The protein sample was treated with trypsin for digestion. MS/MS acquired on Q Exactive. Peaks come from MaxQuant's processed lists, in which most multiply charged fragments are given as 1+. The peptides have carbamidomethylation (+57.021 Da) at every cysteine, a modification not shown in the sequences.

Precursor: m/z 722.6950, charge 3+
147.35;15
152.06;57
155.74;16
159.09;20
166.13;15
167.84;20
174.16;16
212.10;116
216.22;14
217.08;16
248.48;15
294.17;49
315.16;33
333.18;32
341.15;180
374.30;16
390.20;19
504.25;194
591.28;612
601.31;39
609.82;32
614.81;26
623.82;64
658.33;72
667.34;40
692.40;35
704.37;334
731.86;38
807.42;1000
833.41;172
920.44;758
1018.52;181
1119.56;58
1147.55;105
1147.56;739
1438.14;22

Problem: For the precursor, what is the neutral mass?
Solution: The calculation (m/z − 1.00728) × 3 returns 2165.063 Da.

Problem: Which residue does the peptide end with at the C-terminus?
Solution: R (arginine).

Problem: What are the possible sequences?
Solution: HRVWLDPNEVSEISGANSR
Match probability: 99%

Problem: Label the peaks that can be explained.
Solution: 159.09 imm. W, 212.10 internal PN, 217.08 internal SE, 294.17 b2, 341.15 internal PNE, 504.25 y5, 591.28 y6, 614.81 b10-H2O 2+, 623.82 b10 2+, 658.33 b11-H2O 2+, 667.34 b11 2+, 692.40 b5, 704.37 y7, 731.86 b12 2+, 807.42 b6, 833.41 y8, 920.44 y9, 1018.52 b8, 1119.56 a9, 1147.56 b9

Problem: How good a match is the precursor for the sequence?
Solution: A theoretical m/z of 722.6944 puts the error at +0.8 ppm.